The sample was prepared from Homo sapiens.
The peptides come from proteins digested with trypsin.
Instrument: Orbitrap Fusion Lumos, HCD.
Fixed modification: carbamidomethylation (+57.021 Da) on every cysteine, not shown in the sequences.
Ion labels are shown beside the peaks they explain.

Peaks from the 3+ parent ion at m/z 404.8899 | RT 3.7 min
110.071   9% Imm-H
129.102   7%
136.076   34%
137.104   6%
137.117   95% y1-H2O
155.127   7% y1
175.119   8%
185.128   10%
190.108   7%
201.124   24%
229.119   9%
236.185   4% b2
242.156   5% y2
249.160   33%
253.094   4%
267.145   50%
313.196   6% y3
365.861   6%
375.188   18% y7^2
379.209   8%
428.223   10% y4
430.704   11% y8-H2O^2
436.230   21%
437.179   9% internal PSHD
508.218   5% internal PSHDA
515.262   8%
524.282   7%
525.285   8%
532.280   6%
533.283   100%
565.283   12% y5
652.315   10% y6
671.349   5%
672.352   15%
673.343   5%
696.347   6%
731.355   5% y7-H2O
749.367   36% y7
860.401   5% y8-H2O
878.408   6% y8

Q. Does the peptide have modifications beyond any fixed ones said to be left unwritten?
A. Yes, it carries a heavy SILAC label on K2 and a heavy SILAC label on K11.

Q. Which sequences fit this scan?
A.
#1 VK[+8.0142]VEPSHDASK[+8.0142] (prob. 99%)

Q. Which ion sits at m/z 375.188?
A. The annotation at m/z 375.188 is y7^2, which stands for the last 7 residues (PSHDASK), charge 2+.

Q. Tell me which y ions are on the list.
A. y1, y2, y3, y4, y5, y6, y7 and y8.

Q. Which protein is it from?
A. Filamin-A (FLNA, P21333), residues 864 to 874.